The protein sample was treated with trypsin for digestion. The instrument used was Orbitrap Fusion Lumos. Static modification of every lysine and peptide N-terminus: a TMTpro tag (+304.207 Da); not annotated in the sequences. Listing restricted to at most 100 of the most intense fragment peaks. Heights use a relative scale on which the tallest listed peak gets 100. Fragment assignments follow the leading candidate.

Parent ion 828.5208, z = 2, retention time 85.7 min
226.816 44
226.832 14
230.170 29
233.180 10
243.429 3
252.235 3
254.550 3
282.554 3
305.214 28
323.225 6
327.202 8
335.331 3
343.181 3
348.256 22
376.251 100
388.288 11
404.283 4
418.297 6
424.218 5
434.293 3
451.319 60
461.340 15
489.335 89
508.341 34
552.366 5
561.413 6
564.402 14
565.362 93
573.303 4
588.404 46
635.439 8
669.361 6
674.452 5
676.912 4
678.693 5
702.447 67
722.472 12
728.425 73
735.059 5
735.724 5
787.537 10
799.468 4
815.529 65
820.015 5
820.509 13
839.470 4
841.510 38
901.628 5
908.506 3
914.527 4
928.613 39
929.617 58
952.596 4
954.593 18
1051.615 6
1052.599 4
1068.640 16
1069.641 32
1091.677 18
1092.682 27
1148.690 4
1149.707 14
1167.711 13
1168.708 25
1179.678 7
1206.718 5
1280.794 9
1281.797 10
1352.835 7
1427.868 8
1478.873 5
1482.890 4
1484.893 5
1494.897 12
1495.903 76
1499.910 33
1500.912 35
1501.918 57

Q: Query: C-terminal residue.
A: Lysine [K].

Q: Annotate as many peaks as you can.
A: [(376.251, "b(1)"), (565.362, "y(3)"), (489.335, "b(2)"), (728.425, "y(4)"), (702.447, "b(4)"), (815.529, "b(5)"), (451.319, "y(1)"), (588.404, "b(3)"), (928.613, "b(6)"), (841.510, "y(5)"), (508.341, "y(2)"), (305.214, "whole tag"), (348.256, "a(1)"), (1091.677, "b(7)"), (954.593, "y(6)"), (1068.640, "y(7)"), (461.340, "a(2)"), (1167.711, "y(8)"), (787.537, "a(5)"), (1281.797, "y(9) 13C"), (1280.794, "y(9)"), (327.202, "internal-IVN"), (1051.615, "y(7)-NH3"), (674.452, "a(4)"), (1148.690, "b(8)"), (434.293, "y(1)-NH3")]

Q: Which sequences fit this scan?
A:
1) AIVNLLYGGK, confident, 99%

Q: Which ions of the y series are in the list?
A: y1, y2, y3, y4, y5, y6, y7, y8 and y9.